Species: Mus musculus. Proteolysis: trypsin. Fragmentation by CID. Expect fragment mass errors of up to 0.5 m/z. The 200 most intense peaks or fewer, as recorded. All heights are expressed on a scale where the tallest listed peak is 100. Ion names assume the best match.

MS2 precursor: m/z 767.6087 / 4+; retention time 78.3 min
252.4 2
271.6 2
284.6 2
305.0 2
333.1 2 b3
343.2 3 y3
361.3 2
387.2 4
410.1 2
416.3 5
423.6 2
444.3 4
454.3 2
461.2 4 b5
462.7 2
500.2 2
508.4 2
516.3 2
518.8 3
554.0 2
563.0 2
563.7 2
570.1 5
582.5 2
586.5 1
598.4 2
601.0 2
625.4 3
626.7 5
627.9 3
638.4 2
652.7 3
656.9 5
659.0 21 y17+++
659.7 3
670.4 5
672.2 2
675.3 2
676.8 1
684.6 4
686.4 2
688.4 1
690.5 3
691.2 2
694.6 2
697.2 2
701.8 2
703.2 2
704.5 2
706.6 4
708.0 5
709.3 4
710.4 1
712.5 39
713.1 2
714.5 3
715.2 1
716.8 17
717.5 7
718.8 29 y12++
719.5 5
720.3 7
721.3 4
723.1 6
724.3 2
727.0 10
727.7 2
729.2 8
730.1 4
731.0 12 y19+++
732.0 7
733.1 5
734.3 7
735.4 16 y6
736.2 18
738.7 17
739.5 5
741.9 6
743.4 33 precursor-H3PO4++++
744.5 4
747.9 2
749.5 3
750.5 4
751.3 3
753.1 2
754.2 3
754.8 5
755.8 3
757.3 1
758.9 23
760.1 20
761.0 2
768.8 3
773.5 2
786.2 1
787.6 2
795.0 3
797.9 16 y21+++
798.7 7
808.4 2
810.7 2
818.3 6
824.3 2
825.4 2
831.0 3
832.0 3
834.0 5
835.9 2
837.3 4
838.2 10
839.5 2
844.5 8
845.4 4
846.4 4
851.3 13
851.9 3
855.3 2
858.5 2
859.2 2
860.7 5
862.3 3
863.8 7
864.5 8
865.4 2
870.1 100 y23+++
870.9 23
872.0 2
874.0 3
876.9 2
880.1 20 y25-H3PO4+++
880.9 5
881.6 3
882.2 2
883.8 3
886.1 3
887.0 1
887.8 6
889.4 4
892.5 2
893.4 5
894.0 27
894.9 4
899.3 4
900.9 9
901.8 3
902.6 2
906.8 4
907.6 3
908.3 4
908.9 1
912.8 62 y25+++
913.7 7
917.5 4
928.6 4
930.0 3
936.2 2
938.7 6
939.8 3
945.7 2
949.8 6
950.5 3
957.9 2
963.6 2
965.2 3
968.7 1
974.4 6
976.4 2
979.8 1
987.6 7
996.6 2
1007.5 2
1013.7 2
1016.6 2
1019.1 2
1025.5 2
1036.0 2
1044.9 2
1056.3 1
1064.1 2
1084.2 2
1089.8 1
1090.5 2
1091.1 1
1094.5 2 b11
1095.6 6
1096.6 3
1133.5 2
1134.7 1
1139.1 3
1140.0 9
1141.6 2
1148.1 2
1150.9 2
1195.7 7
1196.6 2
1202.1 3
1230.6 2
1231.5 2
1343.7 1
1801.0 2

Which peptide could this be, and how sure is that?
FGQGAGC[Carbamidomethyl]LSTDTGEHLGLQFQQS[Phospho]PKPAR
Match confidence: 99%
Other contenders: none close